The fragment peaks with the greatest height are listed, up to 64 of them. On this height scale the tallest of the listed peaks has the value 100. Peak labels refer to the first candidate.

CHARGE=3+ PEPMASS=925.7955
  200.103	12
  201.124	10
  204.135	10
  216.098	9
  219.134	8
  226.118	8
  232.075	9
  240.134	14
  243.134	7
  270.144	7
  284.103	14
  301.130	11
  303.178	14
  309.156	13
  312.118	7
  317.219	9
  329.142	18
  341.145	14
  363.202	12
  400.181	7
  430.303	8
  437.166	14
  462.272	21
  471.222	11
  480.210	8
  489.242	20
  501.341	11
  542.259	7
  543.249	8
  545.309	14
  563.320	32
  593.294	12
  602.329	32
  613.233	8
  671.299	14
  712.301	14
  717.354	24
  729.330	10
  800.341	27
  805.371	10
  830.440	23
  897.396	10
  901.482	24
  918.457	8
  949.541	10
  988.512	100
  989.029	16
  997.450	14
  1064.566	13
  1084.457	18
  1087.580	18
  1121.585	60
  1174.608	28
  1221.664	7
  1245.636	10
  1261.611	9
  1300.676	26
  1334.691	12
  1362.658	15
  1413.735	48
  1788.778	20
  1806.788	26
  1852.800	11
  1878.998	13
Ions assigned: 303.178 -> y2; 489.242 -> y4; 602.329 -> y5; 717.354 -> y6; 830.440 -> y7; 901.482 -> y8; 988.512 -> y9; 1087.580 -> y10; 1174.608 -> y11; 1245.636 -> y12; 1413.735 -> y14; 1878.998 -> y19; 200.103 -> b2; 329.142 -> b3; 400.181 -> b4; 471.222 -> b5; 542.259 -> b6; 671.299 -> b7; 800.341 -> b8; 897.396 -> b9; 1261.611 -> b13; 1362.658 -> b14; 312.118 -> b3-NH3; 201.124 -> internal VT; 240.134 -> internal PAA; 270.144 -> internal TPA; 363.202 -> internal PPPA; 462.272 -> internal PPPAV; 563.320 -> internal PPPAVT
Match: AQEAAAEEPPPAVTPAASVSALDLGEQR (0.99)
Mods: none; Monoisotopic mass: 2774.3723 Da; Error: -2.7 ppm; Share of listed intensity explained: 56%; Bonds covered: 20 of 27; From protein: Centromere protein V (Cenpv, Q9CXS4); Residues: 65-92; Protein's organism: Mus musculus; Precursor neutral mass: 2774.365 Da; Residues the ladder does not order: A1-Q2, P10-V13, P15-A16, G25-E26, Q27-R28

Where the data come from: Sample source (organism): Mus musculus. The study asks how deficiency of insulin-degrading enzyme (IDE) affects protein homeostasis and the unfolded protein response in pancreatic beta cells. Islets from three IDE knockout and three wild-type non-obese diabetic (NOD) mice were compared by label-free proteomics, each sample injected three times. Recorded for this sample: strain: NOD; material: pancreatic islets. Enzyme: trypsin. The mass spectrometer was timsTOF. Multiply charged fragments may be listed at their singly charged m/z, since the data were charge-deconvoluted.